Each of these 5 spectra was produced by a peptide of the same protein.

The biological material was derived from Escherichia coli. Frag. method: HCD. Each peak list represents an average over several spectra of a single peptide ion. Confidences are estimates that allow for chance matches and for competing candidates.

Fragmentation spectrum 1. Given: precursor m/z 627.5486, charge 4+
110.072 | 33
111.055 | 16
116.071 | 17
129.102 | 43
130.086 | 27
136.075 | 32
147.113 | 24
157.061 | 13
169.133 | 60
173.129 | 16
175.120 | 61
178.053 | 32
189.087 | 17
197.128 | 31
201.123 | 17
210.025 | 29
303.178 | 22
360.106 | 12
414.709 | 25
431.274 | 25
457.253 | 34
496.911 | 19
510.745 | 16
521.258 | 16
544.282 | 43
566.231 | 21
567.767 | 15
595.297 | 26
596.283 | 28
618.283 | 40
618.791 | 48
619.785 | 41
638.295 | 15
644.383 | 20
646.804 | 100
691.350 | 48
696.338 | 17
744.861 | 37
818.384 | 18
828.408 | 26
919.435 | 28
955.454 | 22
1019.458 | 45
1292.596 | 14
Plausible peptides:
1. ISARGM[Oxidation]GESNPVTGNTC[Carbamidomethyl]DNVKQR - 0.99
Assigned peaks: 175.120 y1, 303.178 y2, 431.274 y3, 644.383 y5, 919.435 y7, 510.745 y8^2+, 567.767 y9^2+, 596.283 y10^2+, 1292.596 y11, 646.804 y11^2+, 696.338 y12^2+, 744.861 y13^2+, 496.911 y13^3+, 201.123 b2, 818.384 b8, 1019.458 b10, 638.295 y11-NH3^2+, 955.454 b10-CH4SO, 173.129 a2

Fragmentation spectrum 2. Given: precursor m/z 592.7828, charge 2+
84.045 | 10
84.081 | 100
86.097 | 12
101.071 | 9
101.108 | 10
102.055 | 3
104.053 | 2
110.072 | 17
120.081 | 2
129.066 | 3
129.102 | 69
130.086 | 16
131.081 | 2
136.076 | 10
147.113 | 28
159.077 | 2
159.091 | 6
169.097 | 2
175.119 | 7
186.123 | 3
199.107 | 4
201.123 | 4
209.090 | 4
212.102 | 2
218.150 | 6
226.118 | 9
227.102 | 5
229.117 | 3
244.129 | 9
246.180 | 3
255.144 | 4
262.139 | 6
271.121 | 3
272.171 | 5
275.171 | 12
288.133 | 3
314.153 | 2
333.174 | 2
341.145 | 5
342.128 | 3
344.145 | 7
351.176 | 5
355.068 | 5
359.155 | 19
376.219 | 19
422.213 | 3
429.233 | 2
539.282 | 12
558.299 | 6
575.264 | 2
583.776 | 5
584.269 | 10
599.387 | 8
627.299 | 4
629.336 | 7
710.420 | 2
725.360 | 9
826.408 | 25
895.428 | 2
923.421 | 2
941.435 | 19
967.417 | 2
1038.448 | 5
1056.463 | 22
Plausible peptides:
1. KDN[Deamidated]TWYTGAK - 0.99
Assigned peaks: 147.113 y1, 218.150 y2, 275.171 y3, 376.219 y4, 539.282 y5, 725.360 y6, 826.408 y7, 941.435 y8, 1056.463 y9, 244.129 b2, 359.155 b3, 967.417 b8, 1038.448 b9, 129.102 y1-H2O, 130.086 y1-NH3, 201.123 y2-NH3, 923.421 y8-H2O, 226.118 b2-H2O, 227.102 b2-NH3, 341.145 b3-H2O, 342.128 b3-NH3, 101.108 a1, 583.776 prec-H2O^2+, 584.269 prec-NH3^2+, 101.071 internal GA-CO, 129.066 internal GA, 131.081 internal TG-CO, 159.077 internal TG, 288.133 internal TW, 84.081 immonium K-NH3, 136.076 immonium Y, 159.091 immonium W

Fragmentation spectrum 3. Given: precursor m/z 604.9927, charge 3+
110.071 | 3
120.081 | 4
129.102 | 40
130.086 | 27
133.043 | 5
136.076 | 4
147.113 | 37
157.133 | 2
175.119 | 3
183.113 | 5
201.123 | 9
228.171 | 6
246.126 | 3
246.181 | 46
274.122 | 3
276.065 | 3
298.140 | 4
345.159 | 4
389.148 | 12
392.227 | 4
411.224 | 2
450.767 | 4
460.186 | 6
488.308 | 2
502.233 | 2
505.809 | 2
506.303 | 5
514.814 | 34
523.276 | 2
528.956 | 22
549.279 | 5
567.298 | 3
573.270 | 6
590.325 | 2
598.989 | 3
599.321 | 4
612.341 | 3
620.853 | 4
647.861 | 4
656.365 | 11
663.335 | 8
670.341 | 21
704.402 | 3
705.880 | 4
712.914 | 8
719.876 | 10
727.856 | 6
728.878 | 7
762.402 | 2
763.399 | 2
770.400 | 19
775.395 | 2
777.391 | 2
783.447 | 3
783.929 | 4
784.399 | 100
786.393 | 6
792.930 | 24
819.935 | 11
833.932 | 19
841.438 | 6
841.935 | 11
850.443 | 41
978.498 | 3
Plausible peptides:
1. IDC[Carbamidomethyl]LAPDRRVEIEVK - 0.99
Assigned peaks: 147.113 y1, 246.181 y2, 488.308 y4, 514.814 y8^2+, 620.853 y10^2+, 712.914 y12^2+, 792.930 y13^2+, 528.956 y13^3+, 850.443 y14^2+, 567.298 y14^3+, 389.148 b3, 502.233 b4, 573.270 b5, 549.279 b9^2+, 663.335 b11^2+, 719.876 b12^2+, 784.399 b13^2+, 833.932 b14^2+, 129.102 y1-H2O, 130.086 y1-NH3, 228.171 y2-H2O, 505.809 y8-H2O^2+, 506.303 y8-NH3^2+, 612.341 y10-NH3^2+, 647.861 y11-NH3^2+, 704.402 y12-NH3^2+, 783.929 y13-H2O^2+, 841.438 y14-H2O^2+, 841.935 y14-NH3^2+, 775.395 b13-H2O^2+, 201.123 a2, 598.989 prec-H2O^3+, 599.321 prec-NH3^3+, 246.126 internal C[Carbamidomethyl]L-CO, 274.122 internal C[Carbamidomethyl]L, 276.065 internal DC[Carbamidomethyl], 345.159 internal C[Carbamidomethyl]LA, 460.186 internal DC[Carbamidomethyl]LA, 133.043 immonium C(cam)

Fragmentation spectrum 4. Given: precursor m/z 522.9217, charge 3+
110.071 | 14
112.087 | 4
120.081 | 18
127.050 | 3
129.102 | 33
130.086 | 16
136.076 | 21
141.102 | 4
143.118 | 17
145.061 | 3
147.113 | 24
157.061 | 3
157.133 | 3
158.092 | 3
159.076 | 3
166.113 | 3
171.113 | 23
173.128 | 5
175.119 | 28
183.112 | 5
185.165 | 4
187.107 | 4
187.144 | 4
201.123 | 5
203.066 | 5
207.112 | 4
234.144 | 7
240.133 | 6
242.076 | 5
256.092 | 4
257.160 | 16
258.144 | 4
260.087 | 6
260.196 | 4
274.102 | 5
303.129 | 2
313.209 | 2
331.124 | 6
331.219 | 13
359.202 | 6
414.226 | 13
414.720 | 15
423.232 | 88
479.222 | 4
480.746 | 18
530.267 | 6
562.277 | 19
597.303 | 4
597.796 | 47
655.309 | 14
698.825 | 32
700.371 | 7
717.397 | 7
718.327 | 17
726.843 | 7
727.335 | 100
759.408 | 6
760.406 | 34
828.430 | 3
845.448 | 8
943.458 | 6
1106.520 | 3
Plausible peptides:
1. IGSDAYN[Deamidated]QGLSERR - 0.99
Assigned peaks: 175.119 y1, 331.219 y2, 166.113 y2^2+, 717.397 y6, 359.202 y6^2+, 423.232 y7^2+, 480.746 y8^2+, 562.277 y9^2+, 597.796 y10^2+, 655.309 y11^2+, 698.825 y12^2+, 727.335 y13^2+, 171.113 b2, 258.144 b3, 158.092 y1-NH3, 313.209 y2-H2O, 530.267 y4-NH3, 700.371 y6-NH3, 828.430 y7-NH3, 414.226 y7-H2O^2+, 414.720 y7-NH3^2+, 943.458 y8-NH3, 1106.520 y9-NH3, 718.327 y13-H2O^2+, 240.133 b3-H2O, 143.118 a2, 127.050 internal GS-H2O, 145.061 internal GS, 173.128 internal LS-CO, 183.112 internal LS-H2O, 201.123 internal LS, 203.066 internal SD, 242.076 internal GSD-H2O, 256.092 internal SDA-H2O, 260.087 internal GSD, 274.102 internal SDA, 331.124 internal GSDA, 112.087 immonium R-NH3, 136.076 immonium Y

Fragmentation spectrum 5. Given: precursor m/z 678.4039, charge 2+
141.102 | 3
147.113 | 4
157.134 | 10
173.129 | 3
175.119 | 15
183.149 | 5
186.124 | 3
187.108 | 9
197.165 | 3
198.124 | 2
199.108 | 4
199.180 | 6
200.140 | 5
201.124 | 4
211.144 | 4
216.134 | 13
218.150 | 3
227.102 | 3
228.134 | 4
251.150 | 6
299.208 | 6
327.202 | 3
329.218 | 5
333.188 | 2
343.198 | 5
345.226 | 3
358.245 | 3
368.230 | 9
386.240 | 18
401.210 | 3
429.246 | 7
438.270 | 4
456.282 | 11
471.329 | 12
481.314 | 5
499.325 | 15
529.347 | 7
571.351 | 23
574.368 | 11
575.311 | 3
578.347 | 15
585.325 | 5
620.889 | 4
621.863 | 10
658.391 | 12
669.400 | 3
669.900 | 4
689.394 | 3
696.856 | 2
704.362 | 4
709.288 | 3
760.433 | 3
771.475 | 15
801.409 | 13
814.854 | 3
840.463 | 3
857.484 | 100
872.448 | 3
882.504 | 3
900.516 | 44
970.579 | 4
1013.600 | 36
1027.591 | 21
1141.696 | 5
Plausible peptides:
1. ISKGIPADKISAR - 0.99
Assigned peaks: 175.119 y1, 333.188 y3, 574.368 y5, 689.394 y6, 760.433 y7, 857.484 y8, 429.246 y8^2+, 1027.591 y10, 578.347 y11^2+, 621.863 y12^2+, 201.124 b2, 329.218 b3, 386.240 b4, 499.325 b5, 840.463 y8-NH3, 368.230 b4-H2O, 481.314 b5-H2O, 173.129 a2, 358.245 a4, 471.329 a5, 669.400 prec-H2O^2+, 183.149 internal IP-CO, 186.124 internal KG, 198.124 internal SK-H2O, 211.144 internal IP, 216.134 internal SK, 299.208 internal KGI, 669.900 prec-H2O^2+ iso1

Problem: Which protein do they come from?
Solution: Outer membrane protein A (ompA, P0A910).

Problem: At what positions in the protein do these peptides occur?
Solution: KDNTWYTGAK (24-33), IGSDAYNQGLSERR (264-277), ISKGIPADKISAR (286-298), ISARGMGESNPVTGNTCDNVKQR (295-317), IDCLAPDRRVEIEVK (321-335).

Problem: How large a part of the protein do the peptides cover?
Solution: Residue count: 71 covered of 346 total (21%).